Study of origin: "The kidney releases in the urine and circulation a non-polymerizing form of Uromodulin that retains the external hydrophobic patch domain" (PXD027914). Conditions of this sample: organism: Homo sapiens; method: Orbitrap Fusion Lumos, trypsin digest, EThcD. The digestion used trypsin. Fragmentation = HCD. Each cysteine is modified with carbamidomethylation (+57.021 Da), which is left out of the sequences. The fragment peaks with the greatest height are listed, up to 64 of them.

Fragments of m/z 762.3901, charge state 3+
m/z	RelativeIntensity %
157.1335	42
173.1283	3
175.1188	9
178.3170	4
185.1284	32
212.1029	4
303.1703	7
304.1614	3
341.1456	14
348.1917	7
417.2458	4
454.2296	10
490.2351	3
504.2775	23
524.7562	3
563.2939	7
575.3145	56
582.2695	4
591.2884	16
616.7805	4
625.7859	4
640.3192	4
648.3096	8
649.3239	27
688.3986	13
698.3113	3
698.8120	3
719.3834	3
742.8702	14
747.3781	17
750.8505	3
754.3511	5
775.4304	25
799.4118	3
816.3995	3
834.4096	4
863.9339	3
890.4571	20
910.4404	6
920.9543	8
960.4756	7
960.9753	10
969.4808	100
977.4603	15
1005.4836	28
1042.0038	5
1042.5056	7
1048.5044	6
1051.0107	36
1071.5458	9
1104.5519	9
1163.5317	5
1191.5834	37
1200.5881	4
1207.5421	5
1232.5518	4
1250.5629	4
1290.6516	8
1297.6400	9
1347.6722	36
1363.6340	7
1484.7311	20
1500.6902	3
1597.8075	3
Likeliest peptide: ALYPNELHGVSVDDSIASIER (strong)
Precursor error: +6.5 ppm; Share of listed intensity explained: 77%; Bond coverage: 19 of 20; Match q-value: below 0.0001; Order not shown by the fragments: A1-L2
Marked peaks: 157.1335 (a2); 175.1188 (y1); 185.1284 (b2); 212.1029 (int PN); 304.1614 (y2); 341.1456 (int PNE); 348.1917 (b3); 417.2458 (y3); 454.2296 (int PNEL); 504.2775 (y4); 575.3145 (y5); 591.2884 (int PNELH); 648.3096 (int PNELHG); 688.3986 (y6); 742.8702 (y14^2); 775.4304 (y7); 799.4118 (y15^2); 863.9339 (y16^2); 890.4571 (y8); 920.9543 (y17^2); 960.4756 (y18-H2O^2); 960.9753 (y18-NH3^2); 969.4808 (y18^2); 1005.4836 (y9); 1042.0038 (y19-H2O^2); 1042.5056 (y19-NH3^2); 1051.0107 (y19^2); 1104.5519 (y10); 1191.5834 (y11); 1290.6516 (y12); 1347.6722 (y13); 1484.7311 (y14); 1597.8075 (y15)